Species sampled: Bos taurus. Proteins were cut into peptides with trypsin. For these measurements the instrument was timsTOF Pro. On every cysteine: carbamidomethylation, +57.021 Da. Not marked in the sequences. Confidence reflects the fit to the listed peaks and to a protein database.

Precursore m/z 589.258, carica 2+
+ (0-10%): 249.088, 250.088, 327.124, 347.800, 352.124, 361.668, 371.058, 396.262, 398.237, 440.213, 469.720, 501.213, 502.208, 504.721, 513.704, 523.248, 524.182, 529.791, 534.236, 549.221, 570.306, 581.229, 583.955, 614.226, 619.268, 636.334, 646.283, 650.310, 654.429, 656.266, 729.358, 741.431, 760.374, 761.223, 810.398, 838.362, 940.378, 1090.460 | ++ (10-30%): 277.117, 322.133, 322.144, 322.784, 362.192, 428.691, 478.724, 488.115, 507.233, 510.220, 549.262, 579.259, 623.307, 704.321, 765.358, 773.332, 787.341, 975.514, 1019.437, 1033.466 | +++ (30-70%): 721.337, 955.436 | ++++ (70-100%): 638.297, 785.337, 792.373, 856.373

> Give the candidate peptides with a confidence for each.
SAYAM(ox)NYWR [almost certain]

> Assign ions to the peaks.
638.297	y4
785.337	y5
856.373	y6
428.691	y6^2
1019.437	y7
510.220	y7^2
1090.460	y8
322.144	b3
507.233	y3-NH3
721.337	y5-CH4SO
792.373	y6-CH4SO
955.436	y7-CH4SO